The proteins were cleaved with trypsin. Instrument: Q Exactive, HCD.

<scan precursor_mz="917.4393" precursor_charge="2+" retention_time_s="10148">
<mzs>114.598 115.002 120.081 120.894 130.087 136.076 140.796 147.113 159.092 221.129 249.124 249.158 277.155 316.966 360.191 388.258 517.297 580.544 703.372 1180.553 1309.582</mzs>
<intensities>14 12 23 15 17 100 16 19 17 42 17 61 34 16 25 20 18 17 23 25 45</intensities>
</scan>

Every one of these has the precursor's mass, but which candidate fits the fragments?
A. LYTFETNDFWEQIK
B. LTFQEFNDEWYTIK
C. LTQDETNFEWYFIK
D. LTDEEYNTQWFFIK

The answer is A. b and y ions with a match: 7 for A, 1 for B, 1 for C and 1 for D.

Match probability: 0.99
Assigned peaks: {"120.081": "immonium F", "130.087": "y1-NH3", "136.076": "immonium Y", "147.113": "y1", "159.092": "immonium W", "221.129": "internal-TF-CO", "249.124": "internal-TF", "249.158": "a2", "277.155": "b2", "360.191": "b3-H2O", "388.258": "y3", "517.297": "y4", "703.372": "y5", "1180.553": "y9", "1309.582": "y10"}